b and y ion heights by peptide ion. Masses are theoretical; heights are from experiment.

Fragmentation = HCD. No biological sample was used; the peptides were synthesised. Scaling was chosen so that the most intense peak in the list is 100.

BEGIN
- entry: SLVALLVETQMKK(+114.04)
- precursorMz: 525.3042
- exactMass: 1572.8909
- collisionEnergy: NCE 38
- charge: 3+
201.123 → 100 [b2], 261.156 → 4 [y1], 300.192 → 23 [b3], 371.229 → 25 [b4], 389.251 → 45 [y2], 484.313 → 15 [b5], 489.258 → 3 [y7++], 520.291 → 42 [y3],
597.397 → 5 [b6], 648.350 → 14 [y4], 749.397 → 48 [y5], 878.440 → 62 [y6], 977.508 → 54 [y7], 1090.593 → 24 [y8]
END

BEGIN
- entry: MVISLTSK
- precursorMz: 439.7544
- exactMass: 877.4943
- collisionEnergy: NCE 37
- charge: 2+
147.113 → 30 [y1], 231.116 → 42 [b2], 234.145 → 79 [y2], 335.193 → 100 [y3], 448.277 → 30 [y4], 535.309 → 85 [y5], 648.393 → 85 [y6], 747.461 → 15 [y7]
END

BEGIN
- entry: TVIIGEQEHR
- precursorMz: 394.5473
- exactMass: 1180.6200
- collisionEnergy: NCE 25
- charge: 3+
175.119 → 8 [y1], 201.123 → 37 [b2], 285.143 → 2 [y4++], 312.178 → 9 [y2], 314.207 → 4 [b3], 349.664 → 2 [y5++], 378.175 → 36 [y6++], 434.717 → 54 [y7++],
441.220 → 6 [y3], 491.259 → 52 [y8++], 540.793 → 3 [y9++], 569.279 → 12 [y4], 698.322 → 5 [y5], 755.343 → 100 [y6], 868.427 → 13 [y7]
END

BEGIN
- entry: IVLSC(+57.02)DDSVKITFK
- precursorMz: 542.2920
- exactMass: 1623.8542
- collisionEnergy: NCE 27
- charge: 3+
147.113 → 2 [y1], 213.160 → 21 [b2], 294.181 → 2 [y2], 395.229 → 3 [y3], 508.313 → 1 [y4], 606.800 → 13 [y10++], 636.408 → 2 [y5], 650.316 → 35 [y11++],
706.858 → 100 [y12++], 756.392 → 16 [y13++], 822.508 → 2 [y7], 937.535 → 2 [y8], 1052.562 → 3 [y9], 1212.593 → 1 [y10]
END

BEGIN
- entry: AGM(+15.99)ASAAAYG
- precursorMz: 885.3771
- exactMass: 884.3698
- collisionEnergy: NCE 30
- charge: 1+
239.103 → 16 [y2], 276.101 → 89 [b3], 310.140 → 7 [y3], 347.138 → 58 [b4], 434.170 → 37 [b5], 505.208 → 68 [b6], 576.245 → 100 [b7], 647.282 → 77 [b8],
810.345 → 12 [b9]
END

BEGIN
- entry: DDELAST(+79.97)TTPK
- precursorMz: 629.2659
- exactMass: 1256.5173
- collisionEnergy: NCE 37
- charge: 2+
147.113 → 12 [y1], 231.061 → 100 [b2], 244.166 → 73 [y2], 345.213 → 16 [y3], 360.104 → 70 [b3], 446.261 → 16 [y4], 473.188 → 7 [b4], 714.307 → 8 [y6],
785.344 → 20 [y7], 898.428 → 8 [y8]
END

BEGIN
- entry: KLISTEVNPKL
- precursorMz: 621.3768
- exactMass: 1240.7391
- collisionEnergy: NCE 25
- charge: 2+
242.186 → 24 [b2], 260.197 → 7 [y2], 355.270 → 29 [b3], 357.250 → 43 [y3], 442.302 → 5 [b4], 443.256 → 4 [b8++], 471.293 → 9 [y4], 491.782 → 4 [b9++],
543.350 → 3 [b5], 555.830 → 27 [b10++], 570.361 → 13 [y5], 672.393 → 10 [b6], 699.404 → 9 [y6], 771.461 → 18 [b7], 800.451 → 15 [y7], 885.504 → 95 [b8],
887.483 → 56 [y8], 982.557 → 8 [b9], 1000.567 → 100 [y9], 1113.651 → 52 [y10]
END

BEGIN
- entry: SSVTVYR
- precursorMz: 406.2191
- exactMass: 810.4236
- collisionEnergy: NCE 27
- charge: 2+
175.071 → 17 [b2], 175.119 → 12 [y1], 269.653 → 1 [y4++], 274.140 → 2 [b3], 319.187 → 2 [y5++], 338.182 → 10 [y2], 375.187 → 2 [b4], 437.251 → 24 [y3],
538.298 → 100 [y4], 637.367 → 40 [y5], 724.399 → 5 [y6]
END

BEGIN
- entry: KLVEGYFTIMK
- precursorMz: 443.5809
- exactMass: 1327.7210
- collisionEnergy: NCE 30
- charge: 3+
147.113 → 57 [y1], 242.186 → 6 [b2], 246.646 → 6 [y4++], 278.153 → 100 [y2], 320.180 → 9 [y5++], 341.255 → 16 [b3], 391.237 → 37 [y3], 470.297 → 7 [b4],
492.285 → 98 [y4], 527.319 → 64 [b5], 639.353 → 75 [y5], 690.382 → 61 [b6], 802.417 → 2 [y6], 837.451 → 6 [b7], 859.438 → 2 [y7]
END

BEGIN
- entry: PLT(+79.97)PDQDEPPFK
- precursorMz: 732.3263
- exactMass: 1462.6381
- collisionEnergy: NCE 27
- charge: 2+
147.113 → 7 [y1], 211.144 → 15 [b2], 294.181 → 26 [y2], 391.234 → 10 [y3], 392.158 → 84 [b3], 488.287 → 69 [y4], 536.751 → 10 [y9++], 604.238 → 8 [b5],
617.329 → 30 [y5], 847.323 → 19 [b7], 860.415 → 14 [y7], 975.442 → 7 [y8], 976.366 → 18 [b8], 1072.495 → 100 [y9], 1253.509 → 8 [y10], 1317.540 → 2 [b11]
END